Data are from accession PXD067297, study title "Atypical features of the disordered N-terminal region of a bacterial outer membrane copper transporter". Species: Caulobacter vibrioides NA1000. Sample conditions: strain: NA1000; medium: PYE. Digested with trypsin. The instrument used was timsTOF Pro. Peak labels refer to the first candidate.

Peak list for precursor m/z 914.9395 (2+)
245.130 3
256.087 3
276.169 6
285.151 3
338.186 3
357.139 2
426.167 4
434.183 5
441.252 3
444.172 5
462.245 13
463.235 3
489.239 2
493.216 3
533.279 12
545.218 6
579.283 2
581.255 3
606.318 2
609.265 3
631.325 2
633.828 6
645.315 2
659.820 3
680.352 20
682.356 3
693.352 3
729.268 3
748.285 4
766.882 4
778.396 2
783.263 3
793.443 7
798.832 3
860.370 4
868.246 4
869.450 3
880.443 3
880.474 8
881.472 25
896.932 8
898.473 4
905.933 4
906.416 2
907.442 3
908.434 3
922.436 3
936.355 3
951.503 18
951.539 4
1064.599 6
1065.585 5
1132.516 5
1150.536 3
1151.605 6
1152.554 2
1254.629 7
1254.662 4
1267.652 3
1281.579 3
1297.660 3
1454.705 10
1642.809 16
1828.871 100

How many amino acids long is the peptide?
Residue count: 17.

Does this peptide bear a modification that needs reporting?
Yes, the following: deamidation on N7.

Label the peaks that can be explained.
precursor 1828.871 | y5 680.352 | y8 951.503 | y15 1642.809 | y3 462.245 | y4 533.279 | y13 1454.705 | y7 880.474 | y6 793.443 | y11^2 633.828 | b6-18 545.218 | y9 1064.599 | y2 276.169 | y10 1151.605 | b5-18 444.172 | b12-17 1132.516 | precursor-18^2 905.933 | b9-18 860.370 | y14^2 778.396 | precursor-17^2 906.416 | b4-18 357.139

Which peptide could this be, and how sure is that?
GESTSTN(+0.98)SIASIFAWTR
Match probability: 0.99

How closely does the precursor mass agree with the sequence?
Theoretical m/z = 914.9392, thus error = +0.3 ppm.

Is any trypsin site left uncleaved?
No.

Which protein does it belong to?
Isocitrate dehydrogenase [NADP] (CCNA_02607, A0A0H3C9I5), residues 320 to 336.